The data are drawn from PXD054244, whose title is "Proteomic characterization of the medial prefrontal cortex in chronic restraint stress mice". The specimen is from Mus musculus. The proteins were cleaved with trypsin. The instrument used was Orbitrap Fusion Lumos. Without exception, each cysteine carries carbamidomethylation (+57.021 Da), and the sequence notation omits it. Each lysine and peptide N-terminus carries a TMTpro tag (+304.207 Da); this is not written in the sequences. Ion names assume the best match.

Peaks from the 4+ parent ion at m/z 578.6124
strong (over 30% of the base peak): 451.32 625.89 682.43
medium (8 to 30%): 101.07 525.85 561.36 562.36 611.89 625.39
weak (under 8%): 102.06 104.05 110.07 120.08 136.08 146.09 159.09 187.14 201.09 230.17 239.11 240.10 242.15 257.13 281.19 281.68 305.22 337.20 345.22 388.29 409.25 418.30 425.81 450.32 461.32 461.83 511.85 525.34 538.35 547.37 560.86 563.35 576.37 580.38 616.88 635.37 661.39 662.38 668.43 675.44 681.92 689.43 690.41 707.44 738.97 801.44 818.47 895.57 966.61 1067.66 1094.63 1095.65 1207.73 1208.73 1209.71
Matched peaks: {"451.32": "y1", "707.44": "y3", "418.30": "b1", "425.81": "b2++", "461.32": "b3++", "525.85": "b4++", "561.36": "b5++", "625.89": "b6++", "682.43": "b7++", "738.97": "b8++", "562.36": "y2-NH3", "281.68": "y2-NH3++", "689.43": "y3-H2O", "690.41": "y3-NH3", "818.47": "y4-NH3", "616.88": "b6-H2O++", "201.09": "int AE", "242.15": "int LQ", "257.13": "int QQ", "101.07": "immonium Q", "102.06": "immonium E", "305.22": "cleaved tag"}
Best match: LKAEAELLQQQK
Probability correct: 99%
Theoretical neutral mass: 2310.4093 Da
Precursor mass error: +4.9 ppm
Intensity explained: 66%
Bond coverage: 10 of 11
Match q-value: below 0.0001
Protein match: Plectin (Plec, Q9QXS1)
Taxon: Mus musculus
Observed mass: 2310.420 Da